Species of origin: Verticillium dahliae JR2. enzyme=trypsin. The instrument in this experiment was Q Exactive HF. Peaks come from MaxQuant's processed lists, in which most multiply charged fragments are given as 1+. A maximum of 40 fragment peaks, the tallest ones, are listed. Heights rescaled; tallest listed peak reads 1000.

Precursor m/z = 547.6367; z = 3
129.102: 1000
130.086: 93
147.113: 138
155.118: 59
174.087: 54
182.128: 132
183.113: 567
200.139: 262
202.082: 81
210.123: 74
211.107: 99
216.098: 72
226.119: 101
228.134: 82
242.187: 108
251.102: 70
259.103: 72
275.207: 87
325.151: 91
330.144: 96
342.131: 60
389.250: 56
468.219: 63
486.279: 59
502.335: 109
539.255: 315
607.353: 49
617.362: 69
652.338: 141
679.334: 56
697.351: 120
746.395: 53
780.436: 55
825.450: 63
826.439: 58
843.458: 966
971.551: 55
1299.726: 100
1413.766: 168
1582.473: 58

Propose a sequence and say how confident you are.
QVNSGALKPEDLNKK
Match confidence: near certain, 99%
Not ruled out: -

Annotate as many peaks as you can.
y1 +K at 147.113; y2 +K at 275.207; y3 +N at 389.250; y4 +L at 502.335; y5 +D at 617.362; y7 +PE at 843.458; y8 +K at 971.551; y8^2 at 486.279; y12 at 1299.726; y13 +N at 1413.766; b2 +QV at 228.134; y1-H2O at 129.102; y1-NH3 at 130.086; y7-H2O at 825.450; b2-H2O at 210.123; b2-NH3 at 211.107; b3-NH3 at 325.151; b5-H2O at 468.219; b6-H2O at 539.255; b7-H2O at 652.338; b8-H2O at 780.436; a2 at 200.139; int. NS-CO at 174.087; int. NS at 202.082; int. SGA at 216.098; int. LK at 242.187; int. NSG at 259.103; int. PED at 342.131; int. PEDLNK at 697.351

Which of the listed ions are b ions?
b2.